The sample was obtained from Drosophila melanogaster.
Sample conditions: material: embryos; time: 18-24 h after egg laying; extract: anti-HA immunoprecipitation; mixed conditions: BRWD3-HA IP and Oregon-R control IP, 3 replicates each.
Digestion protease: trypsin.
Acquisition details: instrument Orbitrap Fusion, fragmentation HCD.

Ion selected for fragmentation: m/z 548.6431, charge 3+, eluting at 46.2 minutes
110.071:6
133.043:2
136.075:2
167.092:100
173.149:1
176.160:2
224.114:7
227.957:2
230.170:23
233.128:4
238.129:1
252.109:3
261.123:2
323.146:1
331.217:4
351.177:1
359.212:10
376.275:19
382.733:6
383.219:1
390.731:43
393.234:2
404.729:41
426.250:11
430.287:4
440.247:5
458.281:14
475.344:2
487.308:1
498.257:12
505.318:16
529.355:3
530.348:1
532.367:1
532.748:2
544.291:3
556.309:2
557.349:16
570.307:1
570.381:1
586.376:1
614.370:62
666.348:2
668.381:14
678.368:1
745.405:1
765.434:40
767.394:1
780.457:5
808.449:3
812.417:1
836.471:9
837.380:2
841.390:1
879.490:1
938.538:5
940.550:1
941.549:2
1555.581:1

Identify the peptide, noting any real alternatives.
1) [TMT6plex]-EVVGH[Carbamidomethyl]APYEK[TMT6plex] (0.90)

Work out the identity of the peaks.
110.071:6 immonium H
133.043:2 unknown
136.075:2 immonium Y
167.092:100 unknown
173.149:1 unknown
176.160:2 unknown
224.114:7 internal GH[Carbamidomethyl]-28
227.957:2 unknown
230.170:23 tag ion
233.128:4 internal PY-28
238.129:1 unknown
252.109:3 internal GH[Carbamidomethyl]
261.123:2 internal PY
323.146:1 internal GH[Carbamidomethyl]A
331.217:4 a1
351.177:1 internal VGH[Carbamidomethyl]
359.212:10 b1
376.275:19 y1
382.733:6 unknown
383.219:1 y4^2
390.731:43 unknown
393.234:2 unknown
404.729:41 b5^2
426.250:11 unknown
430.287:4 a2
440.247:5 b6^2
458.281:14 b2
475.344:2 unknown
487.308:1 y2-18
498.257:12 unknown
505.318:16 y2
529.355:3 a3
530.348:1 unknown
532.367:1 unknown
532.748:2 unknown
544.291:3 y7^2
556.309:2 unknown
557.349:16 b3
570.307:1 b8^2
570.381:1 unknown
586.376:1 a4
614.370:62 b4
666.348:2 unknown
668.381:14 y3
678.368:1 unknown
745.405:1 unknown
765.434:40 y4
767.394:1 unknown
780.457:5 a5
808.449:3 b5
812.417:1 unknown
836.471:9 y5
837.380:2 unknown
841.390:1 unknown
879.490:1 b6
938.538:5 unknown
940.550:1 unknown
941.549:2 unknown
1555.581:1 unknown

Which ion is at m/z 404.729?
m/z: 404.729 | Ion: b5^2 | Description: the first 5 residues (EVVGH), charge 2+

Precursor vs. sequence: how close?
Calculation gives m/z 548.6434, hence an error of -0.6 ppm.

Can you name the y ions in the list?
y1, y2, y3, y4, y5 and y7.

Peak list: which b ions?
b1, b2, b3, b4, b5, b6 and b8.